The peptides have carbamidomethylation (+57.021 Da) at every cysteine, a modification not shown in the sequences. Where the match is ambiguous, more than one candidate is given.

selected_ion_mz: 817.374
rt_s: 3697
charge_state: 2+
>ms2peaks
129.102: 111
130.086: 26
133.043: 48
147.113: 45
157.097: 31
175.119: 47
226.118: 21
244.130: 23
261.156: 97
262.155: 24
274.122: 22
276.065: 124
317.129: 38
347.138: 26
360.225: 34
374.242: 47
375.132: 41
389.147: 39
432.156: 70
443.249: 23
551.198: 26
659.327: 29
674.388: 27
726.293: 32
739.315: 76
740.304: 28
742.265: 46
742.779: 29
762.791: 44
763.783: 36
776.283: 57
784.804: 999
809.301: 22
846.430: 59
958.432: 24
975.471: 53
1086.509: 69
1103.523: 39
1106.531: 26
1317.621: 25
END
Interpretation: [Carbamyl]-ICDVQEGDKADVNK (prob. 90%)
Calculated monoisotopic mass: 1632.7413 Da
Matched intensity: 32%
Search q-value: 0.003
Observed mass: 1632.733 Da
Order taken from the database: G7-D8, K9-D11
Explained peaks:
  129.102 a1
  130.086 y1-17
  133.043 imm(C(cam))
  147.113 y1
  157.097 b1
  244.130 y2-17
  261.156 y2
  317.129 b2
  360.225 y3
  375.132 internal CDV
  432.156 b3
  659.327 y12^2
  674.388 y6
  846.430 y8
  975.471 y9
  1086.509 y10-17
  1103.523 y10
  1317.621 y12

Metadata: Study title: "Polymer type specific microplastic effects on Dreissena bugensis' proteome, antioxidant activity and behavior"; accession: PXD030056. The material is from Dreissena rostriformis bugensis. Sample conditions: material: digestive gland. Digestion enzyme: trypsin. Acquisition was done on Q Exactive HF-X.